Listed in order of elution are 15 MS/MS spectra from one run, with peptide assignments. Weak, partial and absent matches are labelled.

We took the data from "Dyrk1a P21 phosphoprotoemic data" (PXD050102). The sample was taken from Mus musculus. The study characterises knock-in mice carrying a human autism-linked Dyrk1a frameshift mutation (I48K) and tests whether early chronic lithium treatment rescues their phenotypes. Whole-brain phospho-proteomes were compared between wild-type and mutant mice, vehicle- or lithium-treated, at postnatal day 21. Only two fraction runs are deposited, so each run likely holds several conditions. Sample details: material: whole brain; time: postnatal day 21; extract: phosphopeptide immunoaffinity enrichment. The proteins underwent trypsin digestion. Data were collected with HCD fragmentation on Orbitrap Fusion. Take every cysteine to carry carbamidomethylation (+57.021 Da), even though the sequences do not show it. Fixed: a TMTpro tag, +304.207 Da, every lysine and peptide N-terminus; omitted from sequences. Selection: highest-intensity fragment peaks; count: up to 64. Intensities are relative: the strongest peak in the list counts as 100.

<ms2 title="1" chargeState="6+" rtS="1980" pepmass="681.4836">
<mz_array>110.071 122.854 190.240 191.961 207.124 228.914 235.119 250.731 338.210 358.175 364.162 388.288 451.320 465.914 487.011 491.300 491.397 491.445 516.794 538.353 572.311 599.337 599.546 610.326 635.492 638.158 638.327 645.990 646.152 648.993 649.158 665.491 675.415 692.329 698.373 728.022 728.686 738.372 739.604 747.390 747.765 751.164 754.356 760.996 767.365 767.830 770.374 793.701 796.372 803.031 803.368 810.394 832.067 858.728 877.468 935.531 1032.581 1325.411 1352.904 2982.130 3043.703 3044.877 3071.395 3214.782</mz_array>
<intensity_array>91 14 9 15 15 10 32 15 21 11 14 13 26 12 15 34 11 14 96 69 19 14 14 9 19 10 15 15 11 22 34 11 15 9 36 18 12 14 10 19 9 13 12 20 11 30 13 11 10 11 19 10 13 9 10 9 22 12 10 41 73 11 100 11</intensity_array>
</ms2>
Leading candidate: EKDTDS[Phospho]TGS[Phospho]PDRDGM[Oxidation]QPSPHEPPYHSK (30%); else EKDTDSTGS[Phospho]PDRDGM[Oxidation]QPS[Phospho]PHEPPYHSK (25%); else EKDTDST[Phospho]GS[Phospho]PDRDGM[Oxidation]QPSPHEPPYHSK (15%); else EKDTDS[Phospho]TGSPDRDGM[Oxidation]QPS[Phospho]PHEPPYHSK (5%); else none of these (25%)
Peak assignments for the first candidate: 110.071 (imm H), 338.210 (y3(2+)), 358.175 (int. PPY), 364.162 (int. PHE), 451.320 (y1), 465.914 (y9(3+)), 491.300 (b3(2+)), 516.794 (y6(2+)), 538.353 (y2), 572.311 (y7-H2O(2+)), 599.337 (b5(2+)), 675.415 (y3), 698.373 (y9(2+)), 796.372 (b9-H3PO4(2+)), 935.531 (y5), 1032.581 (y6)

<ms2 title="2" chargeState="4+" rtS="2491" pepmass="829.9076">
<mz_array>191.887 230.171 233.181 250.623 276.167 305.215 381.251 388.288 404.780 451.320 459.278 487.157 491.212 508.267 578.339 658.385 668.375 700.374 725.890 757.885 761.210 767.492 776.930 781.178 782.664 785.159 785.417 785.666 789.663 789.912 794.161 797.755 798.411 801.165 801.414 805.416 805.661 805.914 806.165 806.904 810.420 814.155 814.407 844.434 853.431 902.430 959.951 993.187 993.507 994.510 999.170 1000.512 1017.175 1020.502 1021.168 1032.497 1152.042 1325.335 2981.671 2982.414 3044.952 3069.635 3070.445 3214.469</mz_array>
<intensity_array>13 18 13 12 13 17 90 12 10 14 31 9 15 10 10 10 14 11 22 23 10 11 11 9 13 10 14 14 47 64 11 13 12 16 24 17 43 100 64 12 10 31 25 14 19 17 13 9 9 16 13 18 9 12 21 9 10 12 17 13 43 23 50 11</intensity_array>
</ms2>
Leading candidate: KAM[Oxidation]AEEDNGSIGEETDSS[Phospho]PGRK (70%); else KAM[Oxidation]AEEDNGSIGEETDS[Phospho]SPGRK (15%)
From protein: Stromal interaction molecule 1 (Stim1, P70302)
Position in protein: 651-672
Peak assignments for the first candidate: 305.215 (tag ion), 381.251 (y4(2+)), 404.780 (b2(2+)), 451.320 (y1), 459.278 (y6-H3PO4(2+)), 508.267 (y6(2+)), 578.339 (b5(2+)), 700.374 (b7(2+)), 805.416 (parent-H3PO4(4+)), 805.661 (parent-H3PO4(4+) 13C), 805.914 (parent-H3PO4(4+) 13C2), 806.165 (parent-H3PO4(4+) 13C3), 853.431 (y14-H3PO4(2+)), 902.430 (y14(2+)), 1032.497 (y17-H3PO4(2+))

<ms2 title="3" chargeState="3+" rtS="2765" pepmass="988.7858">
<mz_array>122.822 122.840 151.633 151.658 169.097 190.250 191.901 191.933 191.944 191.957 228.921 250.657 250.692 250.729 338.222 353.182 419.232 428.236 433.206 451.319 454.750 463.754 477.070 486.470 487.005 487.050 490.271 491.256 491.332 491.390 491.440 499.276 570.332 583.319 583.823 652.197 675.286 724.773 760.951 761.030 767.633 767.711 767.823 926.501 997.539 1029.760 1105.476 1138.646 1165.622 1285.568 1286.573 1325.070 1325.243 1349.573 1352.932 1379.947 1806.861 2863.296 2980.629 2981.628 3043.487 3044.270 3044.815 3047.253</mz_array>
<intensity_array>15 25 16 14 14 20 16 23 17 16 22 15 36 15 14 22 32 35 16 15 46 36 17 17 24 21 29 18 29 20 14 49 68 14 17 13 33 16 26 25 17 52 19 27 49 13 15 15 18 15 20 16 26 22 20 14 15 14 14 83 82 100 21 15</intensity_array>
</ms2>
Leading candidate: GHAPSTAAPAPSPAPM[Oxidation]SSSVQS[Phospho]DEER (35%); else GHAPSTAAPAPSPAPM[Oxidation]SSS[Phospho]VQSDEER (25%); else GHAPSTAAPAPSPAPM[Oxidation]SS[Phospho]SVQSDEER (15%); else GHAPSTAAPAPSPAPM[Oxidation]S[Phospho]SSVQSDEER (10%)
From protein: Transmembrane protein 163 (Tmem163, Q8C996)
Position in protein: 24-49
Peak assignments for the first candidate: 353.182 (int. PAPS), 419.232 (b6-H2O(2+)), 428.236 (b6(2+)), 433.206 (y3), 454.750 (b7-H2O(2+)), 463.754 (b7(2+)), 490.271 (b8-H2O(2+)), 499.276 (b8(2+)), 570.332 (b3), 583.319 (b10(2+)), 583.823 (b10(2+) 13C), 675.286 (y12-H3PO4(2+)), 926.501 (b7), 997.539 (b8), 1105.476 (y10-H3PO4), 1165.622 (b10), 1349.573 (y12-H3PO4)

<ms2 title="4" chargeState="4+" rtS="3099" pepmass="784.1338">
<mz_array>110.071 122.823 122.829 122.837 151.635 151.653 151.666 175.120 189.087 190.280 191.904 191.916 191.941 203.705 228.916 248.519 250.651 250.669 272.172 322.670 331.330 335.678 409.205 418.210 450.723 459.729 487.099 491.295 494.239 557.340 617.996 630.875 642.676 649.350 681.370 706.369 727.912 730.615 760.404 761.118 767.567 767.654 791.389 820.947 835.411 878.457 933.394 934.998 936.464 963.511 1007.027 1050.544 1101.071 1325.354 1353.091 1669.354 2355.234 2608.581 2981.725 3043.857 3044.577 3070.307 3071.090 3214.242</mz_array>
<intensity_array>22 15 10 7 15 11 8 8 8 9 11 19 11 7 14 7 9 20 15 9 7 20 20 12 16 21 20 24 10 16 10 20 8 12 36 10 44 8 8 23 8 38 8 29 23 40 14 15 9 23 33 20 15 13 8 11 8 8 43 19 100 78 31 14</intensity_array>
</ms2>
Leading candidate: S[Phospho]TSSGETSSGLDADGHFKPSPQPR (50%); else STS[Phospho]SGETSSGLDADGHFKPSPQPR (20%); else ST[Phospho]SSGETSSGLDADGHFKPSPQPR (15%); else STSS[Phospho]GETSSGLDADGHFKPSPQPR (10%)
From protein: Microtubule-associated protein 9 (Map9, Q3TRR0)
Position in protein: 158-181
Peak assignments for the first candidate: 110.071 (imm H), 175.120 (y1), 272.172 (y2), 557.340 (y7(2+)), 630.875 (y8(2+)), 642.676 (y15(3+)), 649.350 (b4-H3PO4), 681.370 (y6), 706.369 (b5-H3PO4), 727.912 (y10(2+)), 820.947 (y12(2+)), 835.411 (b6-H3PO4), 878.457 (y13(2+)), 933.394 (b6), 934.998 (y14(2+)), 936.464 (b7-H3PO4), 963.511 (y15(2+)), 1007.027 (y16(2+)), 1050.544 (y17(2+)), 1101.071 (y18(2+))

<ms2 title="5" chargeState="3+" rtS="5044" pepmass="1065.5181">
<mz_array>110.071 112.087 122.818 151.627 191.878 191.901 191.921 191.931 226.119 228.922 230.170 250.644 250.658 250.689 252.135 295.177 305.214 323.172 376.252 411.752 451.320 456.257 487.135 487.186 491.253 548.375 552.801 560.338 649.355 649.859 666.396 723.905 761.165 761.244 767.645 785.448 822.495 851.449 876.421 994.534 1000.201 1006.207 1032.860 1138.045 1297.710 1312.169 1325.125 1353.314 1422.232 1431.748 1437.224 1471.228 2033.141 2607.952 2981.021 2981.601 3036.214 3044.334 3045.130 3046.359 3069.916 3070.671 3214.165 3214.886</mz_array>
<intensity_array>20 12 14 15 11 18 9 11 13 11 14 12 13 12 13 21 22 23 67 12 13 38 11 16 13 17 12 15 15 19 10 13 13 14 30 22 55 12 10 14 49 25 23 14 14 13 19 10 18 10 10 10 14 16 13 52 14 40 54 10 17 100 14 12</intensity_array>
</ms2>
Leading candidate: APSPQPGLGSIHADS[Phospho]PPS[Phospho]PDPIRPPSR (85%); else none of these (15%)
Error: +1.3 ppm
Bonds covered: 6 of 26
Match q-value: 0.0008
From protein: Delphilin (Grid2ip, Q0QWG9)
Position in protein: 630-656
Order not shown by the fragments: P2-S3, P4-Q5, P6-H12, A13-D20, P21-R23, P24-R27
Peak assignments: 110.071 (imm H), 112.087 (imm R-NH3), 305.214 (tag ion), 323.172 (int. PQP), 376.252 (b1), 411.752 (y7(2+)), 456.257 (y4), 560.338 (b3), 649.355 (y12-H3PO4(2+)), 649.859 (y12-H3PO4(2+) 13C), 723.905 (b12(2+)), 785.448 (b5), 822.495 (y7), 851.449 (b15-H3PO4(2+)), 1032.860 (parent-H3PO4(3+)), 1138.045 (b20-H3PO4(2+)), 1297.710 (y12-H3PO4)

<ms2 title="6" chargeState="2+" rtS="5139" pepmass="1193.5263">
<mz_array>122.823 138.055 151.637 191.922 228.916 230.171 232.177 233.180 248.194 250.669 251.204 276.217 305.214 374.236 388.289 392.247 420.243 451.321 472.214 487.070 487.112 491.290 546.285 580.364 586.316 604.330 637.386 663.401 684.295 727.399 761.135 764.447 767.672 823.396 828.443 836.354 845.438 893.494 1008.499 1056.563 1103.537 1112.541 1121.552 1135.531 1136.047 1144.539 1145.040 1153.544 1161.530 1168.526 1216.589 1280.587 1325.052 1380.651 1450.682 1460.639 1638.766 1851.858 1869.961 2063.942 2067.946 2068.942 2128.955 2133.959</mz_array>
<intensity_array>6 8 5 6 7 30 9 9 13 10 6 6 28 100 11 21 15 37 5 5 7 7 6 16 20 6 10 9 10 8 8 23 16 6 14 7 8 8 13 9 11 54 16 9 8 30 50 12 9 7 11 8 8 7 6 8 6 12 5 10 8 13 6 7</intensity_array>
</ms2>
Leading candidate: S[Phospho]PDTSAYCYETM[Oxidation]EK (99%)
Error: -0.9 ppm
Bonds covered: 7 of 13
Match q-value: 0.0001
From protein: Microtubule-associated protein 1B (Map1b, P14873)
Position in protein: 2030-2043
Order not shown by the fragments: P2-D3, T4-Y7, C8-E10
Peak assignments: 305.214 (tag ion), 451.321 (y1), 472.214 (b1), 580.364 (y2), 586.316 (b3-H3PO4), 663.401 (y3-CH4SO), 684.295 (b3), 727.399 (y3), 764.447 (y4-CH4SO), 828.443 (y4), 845.438 (b6-H3PO4), 893.494 (y5-CH4SO), 1008.499 (b7-H3PO4), 1056.563 (y6-CH4SO), 1103.537 (y6-NH3), 1144.539 (parent-H3PO4(2+)), 1145.040 (parent-H3PO4(2+) 13C), 1161.530 (parent-CH4SO(2+)), 1168.526 (b8-H3PO4), 1216.589 (y7-CH4SO), 1280.587 (y7), 1450.682 (y9-CH4SO), 1460.639 (b10-H3PO4), 1638.766 (y11-CH4SO)

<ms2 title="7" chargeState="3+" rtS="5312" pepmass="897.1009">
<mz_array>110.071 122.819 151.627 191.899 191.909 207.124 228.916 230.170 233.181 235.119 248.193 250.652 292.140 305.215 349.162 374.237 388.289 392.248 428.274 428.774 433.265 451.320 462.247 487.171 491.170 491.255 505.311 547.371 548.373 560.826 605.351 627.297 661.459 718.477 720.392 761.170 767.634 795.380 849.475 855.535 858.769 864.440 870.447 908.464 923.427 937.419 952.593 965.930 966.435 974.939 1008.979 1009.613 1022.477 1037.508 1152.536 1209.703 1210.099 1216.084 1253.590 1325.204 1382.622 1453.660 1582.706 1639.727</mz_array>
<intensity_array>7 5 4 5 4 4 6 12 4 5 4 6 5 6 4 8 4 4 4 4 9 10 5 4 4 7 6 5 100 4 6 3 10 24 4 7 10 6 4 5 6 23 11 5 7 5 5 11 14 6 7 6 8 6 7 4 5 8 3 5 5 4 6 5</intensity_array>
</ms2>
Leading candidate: S[Phospho]FNCLEDTEAEGPHGLPK (99%)
Error: +2.1 ppm
Bonds covered: 9 of 17
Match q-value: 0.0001
From protein: Arf-GAP with Rho-GAP domain, ANK repeat and PH domain-containing protein 2 (Arap2, Q8BZ05)
Position in protein: 1627-1644
Order not shown by the fragments: S1-D7, T8-E9, A10-E11
Peak assignments: 110.071 (imm H), 207.124 (int. PH-CO), 235.119 (int. PH), 292.140 (int. GPH), 305.215 (tag ion), 349.162 (int. GPHG), 428.274 (y5(2+)), 428.774 (y5(2+) 13C), 451.320 (y1), 505.311 (y7(2+)), 548.373 (y2), 560.826 (y8-H2O(2+)), 605.351 (y9(2+)), 661.459 (y3), 718.477 (y4), 720.392 (y11(2+)), 795.380 (b4-H3PO4), 855.535 (y5), 864.440 (parent-H3PO4(3+)), 908.464 (b5-H3PO4), 937.419 (b14-H3PO4(2+)), 952.593 (y6), 965.930 (b15-H3PO4(2+)), 966.435 (b15-H3PO4(2+) 13C), 1009.613 (y7), 1022.477 (b16-H3PO4(2+)), 1037.508 (b6-H3PO4), 1152.536 (b7-H3PO4), 1209.703 (y9), 1253.590 (b8-H3PO4), 1382.622 (b9-H3PO4), 1453.660 (b10-H3PO4), 1582.706 (b11-H3PO4), 1639.727 (b12-H3PO4)

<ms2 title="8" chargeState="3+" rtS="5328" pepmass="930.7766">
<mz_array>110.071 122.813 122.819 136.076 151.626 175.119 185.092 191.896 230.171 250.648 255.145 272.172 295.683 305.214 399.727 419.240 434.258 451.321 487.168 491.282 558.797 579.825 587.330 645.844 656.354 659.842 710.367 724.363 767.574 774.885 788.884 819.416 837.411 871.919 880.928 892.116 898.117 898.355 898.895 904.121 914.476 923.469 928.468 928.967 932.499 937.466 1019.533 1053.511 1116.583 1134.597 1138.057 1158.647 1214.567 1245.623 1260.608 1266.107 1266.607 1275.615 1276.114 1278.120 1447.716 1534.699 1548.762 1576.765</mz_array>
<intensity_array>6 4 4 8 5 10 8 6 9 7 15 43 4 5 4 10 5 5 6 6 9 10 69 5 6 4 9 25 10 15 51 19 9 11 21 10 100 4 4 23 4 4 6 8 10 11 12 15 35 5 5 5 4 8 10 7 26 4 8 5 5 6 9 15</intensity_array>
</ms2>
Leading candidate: ERPQLTECEEPSIYS[Phospho]PAFPR (99%)
Error: +0.8 ppm
Bonds covered: 13 of 19
From protein: Membrane-associated phosphatidylinositol transfer protein 1 (Pitpnm1, O35954)
Position in protein: 881-900
Order not shown by the fragments: P3-E7, Y14-S15, P16-A17
Peak assignments: 136.076 (imm Y), 175.119 (y1), 185.092 (int. PS), 255.145 (y2-NH3), 272.172 (y2), 295.683 (b2(2+)), 305.214 (tag ion), 399.727 (b4-NH3(2+)), 419.240 (y3), 434.258 (b1), 558.797 (y10-H3PO4(2+)), 579.825 (b7(2+)), 587.330 (y5), 656.354 (y6-H3PO4), 659.842 (b8(2+)), 724.363 (b9(2+)), 788.884 (b10(2+)), 819.416 (y7-H3PO4), 837.411 (b11(2+)), 871.919 (b12-H2O(2+)), 880.928 (b12(2+)), 898.117 (parent-H3PO4(3+)), 928.468 (b13-H2O(2+)), 928.967 (b13-H2O(2+) 13C), 932.499 (y8-H3PO4), 937.466 (b13(2+)), 1019.533 (y9-H3PO4), 1053.511 (b15-H3PO4(2+)), 1116.583 (y10-H3PO4), 1158.647 (b7), 1214.567 (y10), 1245.623 (y11-H3PO4), 1447.716 (b9), 1534.699 (y13-H3PO4), 1548.762 (a10), 1576.765 (b10)

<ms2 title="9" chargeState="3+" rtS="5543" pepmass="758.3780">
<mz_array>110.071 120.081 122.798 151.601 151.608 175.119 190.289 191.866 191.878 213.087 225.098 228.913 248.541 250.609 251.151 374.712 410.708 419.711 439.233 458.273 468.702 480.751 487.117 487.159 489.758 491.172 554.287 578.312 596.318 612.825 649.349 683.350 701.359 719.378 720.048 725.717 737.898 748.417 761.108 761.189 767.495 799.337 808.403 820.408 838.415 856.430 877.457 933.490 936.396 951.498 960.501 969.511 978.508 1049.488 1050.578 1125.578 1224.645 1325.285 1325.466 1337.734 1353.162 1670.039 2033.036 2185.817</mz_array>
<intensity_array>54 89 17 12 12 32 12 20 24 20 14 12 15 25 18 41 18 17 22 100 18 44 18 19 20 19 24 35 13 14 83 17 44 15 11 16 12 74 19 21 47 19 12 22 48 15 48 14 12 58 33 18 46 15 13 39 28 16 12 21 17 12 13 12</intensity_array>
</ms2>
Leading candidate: TGDAVETFVLHSSS[Phospho]PSVR (85%); else TGDAVETFVLHSS[Phospho]SPSVR (5%); else TGDAVETFVLHS[Phospho]SSPSVR (5%)
Error: +2.7 ppm
Bonds covered: 11 of 17
From protein: Triple functional domain protein (Trio, Q0KL02)
Position in protein: 2242-2259
Order not shown by the fragments: T1-D3, S12-S14, P15-V17
Peak assignments for the first candidate: 110.071 (imm H), 120.081 (imm F), 175.119 (y1), 225.098 (int. HS), 251.151 (int. LH), 419.711 (y8-H3PO4(2+)), 458.273 (y4), 468.702 (y8(2+)), 578.312 (b3), 649.349 (b4), 701.359 (y7-H3PO4), 725.717 (parent-H3PO4(3+)), 737.898 (b11(2+)), 748.417 (b5), 799.337 (y7), 838.415 (y8-H3PO4), 877.457 (b6), 936.396 (y8), 951.498 (y9-H3PO4), 960.501 (b7-H2O), 978.508 (b7), 1049.488 (y9), 1050.578 (y10-H3PO4), 1125.578 (b8), 1224.645 (b9), 1337.734 (b10)

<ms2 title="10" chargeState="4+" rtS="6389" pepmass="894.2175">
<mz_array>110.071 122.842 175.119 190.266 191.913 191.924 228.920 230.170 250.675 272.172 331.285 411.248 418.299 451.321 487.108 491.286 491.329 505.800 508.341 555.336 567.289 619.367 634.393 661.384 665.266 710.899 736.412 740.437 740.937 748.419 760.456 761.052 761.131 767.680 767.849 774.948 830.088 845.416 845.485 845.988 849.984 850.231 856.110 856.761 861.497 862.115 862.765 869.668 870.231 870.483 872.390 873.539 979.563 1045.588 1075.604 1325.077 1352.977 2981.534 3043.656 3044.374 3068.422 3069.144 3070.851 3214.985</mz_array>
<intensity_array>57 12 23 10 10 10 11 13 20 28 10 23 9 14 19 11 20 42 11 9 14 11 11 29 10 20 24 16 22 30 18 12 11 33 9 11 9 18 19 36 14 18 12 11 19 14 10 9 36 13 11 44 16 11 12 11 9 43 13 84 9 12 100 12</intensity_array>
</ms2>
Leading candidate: LQDVIHVQGGS[Phospho]PLQAS[Phospho]PDKVPLDVHR (99%)
Error: +0.2 ppm
Bonds covered: 12 of 25
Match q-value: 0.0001
From protein: cGMP-dependent protein kinase 2 (Prkg2, Q61410)
Position in protein: 82-107
Order not shown by the fragments: Q2-D3, G9-S16, P17-D18, K19-V20, P21-D23, V24-H25
Peak assignments: 110.071 (imm H), 175.119 (y1), 411.248 (y3), 418.299 (b1), 505.800 (b6(2+)), 555.336 (b7(2+)), 619.367 (b8(2+)), 634.393 (y8(2+)), 661.384 (b3), 710.899 (b11-H3PO4(2+)), 736.412 (y6), 740.437 (y10(2+)), 740.937 (y10(2+) 13C), 760.456 (b4), 774.948 (y11-H3PO4(2+)), 873.539 (b5), 979.563 (y15-H3PO4(2+))

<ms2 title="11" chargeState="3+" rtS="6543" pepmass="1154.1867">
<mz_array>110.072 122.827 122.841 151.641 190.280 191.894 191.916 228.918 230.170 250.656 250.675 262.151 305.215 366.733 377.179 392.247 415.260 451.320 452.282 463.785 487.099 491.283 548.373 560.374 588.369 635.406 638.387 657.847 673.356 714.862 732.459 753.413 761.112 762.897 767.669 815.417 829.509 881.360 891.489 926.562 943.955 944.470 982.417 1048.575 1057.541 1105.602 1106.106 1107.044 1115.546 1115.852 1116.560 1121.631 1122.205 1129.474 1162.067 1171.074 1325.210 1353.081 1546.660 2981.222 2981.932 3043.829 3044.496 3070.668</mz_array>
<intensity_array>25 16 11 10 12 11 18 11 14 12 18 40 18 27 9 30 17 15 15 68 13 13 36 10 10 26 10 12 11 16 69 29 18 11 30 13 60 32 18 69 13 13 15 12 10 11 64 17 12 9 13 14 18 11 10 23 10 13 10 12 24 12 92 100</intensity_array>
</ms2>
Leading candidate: SPVSFS[Phospho]PTDHSLSTSSGSSVFTPEYDDSR (60%); else SPVS[Phospho]FSPTDHSLSTSSGSSVFTPEYDDSR (30%)
From protein: Mitogen-activated protein kinase kinase kinase 2 (Map3k2, Q61083)
Position in protein: 297-325
Peak assignments for the first candidate: 110.072 (imm H), 262.151 (y2), 305.215 (tag ion), 377.179 (y3), 392.247 (b1), 560.374 (a3), 588.369 (b3), 714.862 (b11-H3PO4(2+)), 881.360 (y7), 891.489 (b6-H3PO4), 982.417 (y8), 1129.474 (y9), 1546.660 (y14)

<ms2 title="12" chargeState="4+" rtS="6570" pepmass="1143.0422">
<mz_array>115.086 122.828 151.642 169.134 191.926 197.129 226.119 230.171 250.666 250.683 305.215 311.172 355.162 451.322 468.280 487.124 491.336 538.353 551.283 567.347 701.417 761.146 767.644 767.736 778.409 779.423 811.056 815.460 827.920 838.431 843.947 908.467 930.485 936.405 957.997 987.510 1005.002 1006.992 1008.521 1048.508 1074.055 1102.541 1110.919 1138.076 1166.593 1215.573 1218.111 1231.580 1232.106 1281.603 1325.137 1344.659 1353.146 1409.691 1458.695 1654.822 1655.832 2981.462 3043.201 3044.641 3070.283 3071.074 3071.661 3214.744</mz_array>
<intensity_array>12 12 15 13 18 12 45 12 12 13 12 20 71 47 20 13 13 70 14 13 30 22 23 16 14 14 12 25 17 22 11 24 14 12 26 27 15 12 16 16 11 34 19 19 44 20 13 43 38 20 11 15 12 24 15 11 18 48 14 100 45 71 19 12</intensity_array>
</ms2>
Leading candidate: YVS[Phospho]SDGTEKEEVTMQGMPQEPVNIEDGDNYSK (70%); else YVSS[Phospho]DGTEKEEVTMQGMPQEPVNIEDGDNYSK (25%)
From protein: Ankyrin-2 (Ank2, Q8C8R3)
Position in protein: 3848-3879
Peak assignments for the first candidate: 169.134 (int. PV-CO), 197.129 (int. PV), 226.119 (int. PQ), 305.215 (tag ion), 311.172 (int. PVN), 355.162 (int. PQE), 451.322 (y1), 468.280 (b1), 538.353 (y2), 551.283 (int. PQEPV), 567.347 (b2), 701.417 (y3), 779.423 (b9-H3PO4(2+)), 815.460 (y4), 827.920 (y12(2+)), 838.431 (b5-H3PO4), 843.947 (b10-H3PO4(2+)), 908.467 (b11-H3PO4(2+)), 930.485 (y5), 936.405 (b5), 957.997 (b12-H3PO4(2+)), 987.510 (y6), 1005.002 (y15(2+)), 1006.992 (b12(2+)), 1008.521 (b13-H3PO4(2+)), 1048.508 (b13-H2O(2+)), 1074.055 (b14-H3PO4(2+)), 1102.541 (y7), 1138.076 (b15-H3PO4(2+)), 1166.593 (b16-H3PO4(2+)), 1215.573 (b16(2+)), 1231.580 (y8), 1232.106 (b17-H3PO4(2+)), 1344.659 (y9), 1458.695 (y10), 1654.822 (y12), 1655.832 (b9)

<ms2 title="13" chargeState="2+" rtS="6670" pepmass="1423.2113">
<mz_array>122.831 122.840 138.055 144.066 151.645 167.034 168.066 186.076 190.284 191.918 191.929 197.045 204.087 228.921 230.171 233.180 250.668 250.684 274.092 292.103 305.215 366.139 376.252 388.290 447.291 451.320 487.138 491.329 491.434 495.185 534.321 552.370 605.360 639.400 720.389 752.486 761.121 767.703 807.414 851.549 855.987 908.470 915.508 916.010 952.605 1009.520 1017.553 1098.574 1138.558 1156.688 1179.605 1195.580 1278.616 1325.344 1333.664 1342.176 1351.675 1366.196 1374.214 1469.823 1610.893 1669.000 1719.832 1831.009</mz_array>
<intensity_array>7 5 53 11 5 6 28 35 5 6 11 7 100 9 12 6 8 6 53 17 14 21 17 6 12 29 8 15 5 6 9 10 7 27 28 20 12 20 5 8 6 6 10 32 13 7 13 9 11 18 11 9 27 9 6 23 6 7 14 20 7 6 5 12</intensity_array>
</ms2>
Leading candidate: AASADSTTEGT[Phospho]PTDGFTVLSTK (99%)
Error: +5.4 ppm
Bonds covered: 18 of 21
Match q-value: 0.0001
From protein: Core histone macro-H2A.1 (Macroh2a1, Q9QZQ8)
Position in protein: 168-189
Order not shown by the fragments: P12-D14, G15-F16
Peak assignments: 305.215 (tag ion), 376.252 (b1), 447.291 (b2), 451.320 (y1), 534.321 (b3), 552.370 (y2), 605.360 (b4), 639.400 (y3), 720.389 (b5), 752.486 (y4), 807.414 (b6), 851.549 (y5), 908.470 (b7), 952.605 (y6), 1009.520 (b8), 1138.558 (b9), 1156.688 (y8), 1195.580 (b10), 1278.616 (b11-H3PO4), 1374.214 (parent-H3PO4(2+)), 1469.823 (y11)

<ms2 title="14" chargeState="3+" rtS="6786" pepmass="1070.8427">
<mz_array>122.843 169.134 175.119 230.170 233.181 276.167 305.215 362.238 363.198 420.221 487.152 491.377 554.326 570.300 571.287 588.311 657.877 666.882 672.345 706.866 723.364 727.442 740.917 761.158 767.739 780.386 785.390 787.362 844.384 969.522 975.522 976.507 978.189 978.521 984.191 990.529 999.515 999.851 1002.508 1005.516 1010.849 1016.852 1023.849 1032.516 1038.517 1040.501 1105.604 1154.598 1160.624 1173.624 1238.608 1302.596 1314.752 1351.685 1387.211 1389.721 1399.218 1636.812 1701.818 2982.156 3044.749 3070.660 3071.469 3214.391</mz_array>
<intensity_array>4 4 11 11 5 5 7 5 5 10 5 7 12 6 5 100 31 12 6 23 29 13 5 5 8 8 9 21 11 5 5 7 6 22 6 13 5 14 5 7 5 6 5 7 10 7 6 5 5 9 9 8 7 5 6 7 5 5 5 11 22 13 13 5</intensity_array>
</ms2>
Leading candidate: GM[Oxidation]YDGPVFDLTTT[Phospho]PKGGT[Phospho]PAGSTR (80%); else GM[Oxidation]YDGPVFDLT[Phospho]TTPKGGT[Phospho]PAGSTR (10%); else GM[Oxidation]YDGPVFDLTT[Phospho]TPKGGT[Phospho]PAGSTR (5%)
From protein: Dihydropyrimidinase-related protein 3 (Dpysl3, Q62188)
Position in protein: 497-520
Peak assignments for the first candidate: 175.119 (y1), 276.167 (y2), 305.215 (tag ion), 362.238 (b1), 363.198 (y3), 420.221 (y4), 570.300 (y6-H2O), 571.287 (y6-NH3), 588.311 (y6), 657.877 (y11-H3PO4(2+)), 706.866 (y11(2+)), 723.364 (b4-CH4SO), 780.386 (b5-CH4SO), 785.390 (y9-H3PO4), 787.362 (b4), 844.384 (b5), 976.507 (b7-CH4SO), 1040.501 (b7), 1238.608 (b9-CH4SO), 1302.596 (b9), 1314.752 (y11-H3PO4), 1351.685 (b10-CH4SO)

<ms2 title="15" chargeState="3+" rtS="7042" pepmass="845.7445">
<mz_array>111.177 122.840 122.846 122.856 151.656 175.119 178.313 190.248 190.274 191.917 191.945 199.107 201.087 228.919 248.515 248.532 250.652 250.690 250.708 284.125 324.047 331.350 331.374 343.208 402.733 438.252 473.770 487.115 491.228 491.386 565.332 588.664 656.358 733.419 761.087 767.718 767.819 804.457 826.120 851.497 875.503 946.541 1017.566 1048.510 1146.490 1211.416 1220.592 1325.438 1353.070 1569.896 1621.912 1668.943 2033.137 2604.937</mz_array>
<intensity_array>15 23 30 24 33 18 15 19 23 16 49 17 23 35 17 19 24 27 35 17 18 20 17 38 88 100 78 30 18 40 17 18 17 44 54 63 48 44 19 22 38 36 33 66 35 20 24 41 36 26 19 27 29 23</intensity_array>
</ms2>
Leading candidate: WEIAAAAAETAPTSTYSS[Phospho]PAR (65%); else WEIAAAAAETAPTSTYS[Phospho]SPAR (10%); else WEIAAAAAETAPTS[Phospho]TYSSPAR (5%); else none of these (20%)
From protein: Heat shock protein 12A (Hspa12a, A0A494B917)
Position in protein: 25-45
Peak assignments for the first candidate: 175.119 (y1), 343.208 (y3), 733.419 (b3), 804.457 (b4), 875.503 (b5), 946.541 (b6), 1017.566 (b7), 1048.510 (y10-H3PO4), 1146.490 (y10), 1220.592 (y12-H3PO4)